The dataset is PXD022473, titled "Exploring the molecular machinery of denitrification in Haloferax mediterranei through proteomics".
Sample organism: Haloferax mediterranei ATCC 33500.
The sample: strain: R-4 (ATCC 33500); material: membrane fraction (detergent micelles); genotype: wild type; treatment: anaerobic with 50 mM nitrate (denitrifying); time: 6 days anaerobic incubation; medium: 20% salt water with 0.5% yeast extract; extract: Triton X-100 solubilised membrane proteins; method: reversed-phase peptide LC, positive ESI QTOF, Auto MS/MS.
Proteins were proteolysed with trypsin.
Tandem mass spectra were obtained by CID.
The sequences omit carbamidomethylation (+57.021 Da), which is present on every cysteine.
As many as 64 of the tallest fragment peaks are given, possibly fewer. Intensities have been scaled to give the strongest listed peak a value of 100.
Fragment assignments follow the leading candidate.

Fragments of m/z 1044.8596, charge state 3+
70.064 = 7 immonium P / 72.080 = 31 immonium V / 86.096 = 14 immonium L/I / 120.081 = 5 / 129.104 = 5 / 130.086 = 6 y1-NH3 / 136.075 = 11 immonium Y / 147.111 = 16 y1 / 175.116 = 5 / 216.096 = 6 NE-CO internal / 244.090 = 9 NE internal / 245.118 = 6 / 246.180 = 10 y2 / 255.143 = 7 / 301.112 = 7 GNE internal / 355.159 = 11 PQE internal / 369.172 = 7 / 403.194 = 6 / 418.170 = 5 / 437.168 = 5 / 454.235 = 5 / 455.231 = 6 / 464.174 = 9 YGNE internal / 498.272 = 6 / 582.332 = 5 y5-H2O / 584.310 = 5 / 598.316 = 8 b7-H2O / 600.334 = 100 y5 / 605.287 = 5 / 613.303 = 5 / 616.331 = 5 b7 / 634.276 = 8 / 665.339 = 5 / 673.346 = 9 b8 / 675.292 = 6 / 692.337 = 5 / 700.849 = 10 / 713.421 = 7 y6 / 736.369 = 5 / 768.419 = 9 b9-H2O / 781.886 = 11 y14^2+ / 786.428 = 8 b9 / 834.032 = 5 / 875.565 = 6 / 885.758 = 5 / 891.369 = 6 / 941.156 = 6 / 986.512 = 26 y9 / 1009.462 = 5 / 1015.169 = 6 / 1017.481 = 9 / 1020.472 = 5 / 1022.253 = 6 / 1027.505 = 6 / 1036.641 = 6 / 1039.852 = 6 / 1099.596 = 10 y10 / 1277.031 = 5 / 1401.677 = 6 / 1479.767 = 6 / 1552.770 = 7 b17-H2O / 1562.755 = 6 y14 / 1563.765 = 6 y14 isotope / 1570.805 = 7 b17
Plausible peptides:
- GGSVTTLGLEEDGIAAVYGNELGSEIPQEVK [strong]
Monoisotopic mass: 3131.5510 Da
Mass error: +1.9 ppm
Intensity explained: 63%
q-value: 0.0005
Protein: ABC transporter (HFX_1477, I3R4M5)
Location: 322-352
Taxon: Haloferax mediterranei
Observed mass: 3131.557 Da
Order not shown by the fragments: G1-L7, E10-V17, Y18-E21, G23-E25, P27-E29